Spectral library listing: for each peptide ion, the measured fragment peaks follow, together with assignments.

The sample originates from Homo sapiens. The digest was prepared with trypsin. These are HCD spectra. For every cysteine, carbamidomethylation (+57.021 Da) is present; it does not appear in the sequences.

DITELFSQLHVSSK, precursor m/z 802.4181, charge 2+
m/z 1032.543, intensità 1000 y9
m/z 201.123, intensità 789 a2
m/z 885.478, intensità 773 y8
m/z 441.196, intensità 585 b4-H2O
m/z 459.208, intensità 559 b4
m/z 229.118, intensità 481 b2
m/z 231.097, intensità 441 int TE
m/z 1145.630, intensità 441 y10
m/z 321.175, intensità 437 y3
m/z 557.303, intensità 431 y5
m/z 688.365, intensità 364 y12²⁺
m/z 344.181, intensità 312 int ITE
m/z 312.153, intensità 309 b3-H2O
m/z 330.165, intensità 256 b3
m/z 1146.618, intensità 255
m/z 572.289, intensità 244 b5
m/z 1274.668, intensità 219 y11
m/z 1010.041, intensità 205
m/z 420.243, intensità 180 y4
m/z 1375.713, intensità 175 y12
m/z 670.379, intensità 160 y6
m/z 798.444, intensità 111 y7
m/z 1009.553, intensità 109
m/z 1376.699, intensità 99
m/z 573.312, intensità 90 y10²⁺
m/z 712.378, intensità 88
m/z 1014.529, intensità 79 y9-H2O
m/z 1034.529, intensità 78
m/z 1283.677, intensità 77 b11
m/z 793.910, intensità 76 precursor-NH3²⁺
m/z 1563.625, intensità 70
m/z 234.144, intensità 70 y2
m/z 565.307, intensità 68
m/z 780.946, intensità 67
m/z 952.014, intensità 65
m/z 413.199, intensità 63
m/z 147.112, intensità 62 y1
m/z 544.297, intensità 59 a5
m/z 213.086, intensità 56 int TE-H2O
m/z 554.280, intensità 56 b5-H2O
Probability correct: 99%

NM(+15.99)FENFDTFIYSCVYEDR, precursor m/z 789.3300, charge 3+
m/z 120.081, intensità 1000 imm(F)
m/z 136.076, intensità 662 imm(Y)
m/z 1091.449, intensità 442 y8
m/z 928.387, intensità 408 y7
m/z 241.191, intensità 351
m/z 175.119, intensità 327 y1
m/z 128.107, intensità 325
m/z 210.026, intensità 278
m/z 582.252, intensità 248 y4
m/z 841.347, intensità 178 y6
m/z 199.181, intensità 178
m/z 262.086, intensità 166 b2
m/z 244.167, intensità 154
m/z 133.061, intensità 152
m/z 290.146, intensità 147 y2
m/z 110.072, intensità 140
m/z 681.318, intensità 136 y5
m/z 269.185, intensità 135
m/z 597.252, intensità 113
m/z 579.241, intensità 110
m/z 651.741, intensità 104
m/z 129.102, intensità 101
m/z 444.128, intensità 100
m/z 159.092, intensità 94
m/z 416.177, intensità 89
m/z 419.189, intensità 86 y3
m/z 1204.531, intensità 85 y9
m/z 101.071, intensità 79
m/z 799.311, intensità 79 b6
m/z 998.375, intensità 78
m/z 178.053, intensità 75
m/z 409.152, intensità 71 b3
m/z 781.330, intensità 70
m/z 538.195, intensità 66 b4
m/z 215.140, intensità 65
m/z 1193.595, intensità 60
m/z 1093.432, intensità 56
m/z 181.061, intensità 42
m/z 212.041, intensità 41
m/z 229.119, intensità 41
Probability correct: 99%